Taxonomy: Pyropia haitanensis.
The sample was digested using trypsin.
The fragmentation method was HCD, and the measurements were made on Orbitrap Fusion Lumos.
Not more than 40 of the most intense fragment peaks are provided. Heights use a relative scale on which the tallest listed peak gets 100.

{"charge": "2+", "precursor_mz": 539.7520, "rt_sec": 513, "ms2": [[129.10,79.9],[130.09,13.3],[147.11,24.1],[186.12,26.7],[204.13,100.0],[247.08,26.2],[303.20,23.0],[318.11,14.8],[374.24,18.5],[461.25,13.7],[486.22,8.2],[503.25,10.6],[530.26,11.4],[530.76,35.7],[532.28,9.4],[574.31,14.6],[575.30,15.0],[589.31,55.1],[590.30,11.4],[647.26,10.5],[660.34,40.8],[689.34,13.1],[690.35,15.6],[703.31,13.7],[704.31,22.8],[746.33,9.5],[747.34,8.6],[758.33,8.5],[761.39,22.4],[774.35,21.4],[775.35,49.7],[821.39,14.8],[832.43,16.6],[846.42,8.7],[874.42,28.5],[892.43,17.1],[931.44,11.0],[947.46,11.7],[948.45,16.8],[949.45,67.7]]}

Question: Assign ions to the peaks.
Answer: y5 = 461.25; y6 +A = 532.28; y7 +G = 589.31; y8 +A = 660.34; y9 +T = 761.39; y10 +A = 832.43; y11 +D = 947.46; b2 +MD = 247.08; b3 +A = 318.11

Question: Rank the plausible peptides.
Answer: MDATAGAAASGR (99%)
Probably co-isolated: KGAMDAEAVGK/2 at m/z 538.77, with y1 = 147.11; b2 = 186.12; y2 = 204.13; y3 = 303.20; y4 = 374.24; b7 = 703.31; b8 = 774.35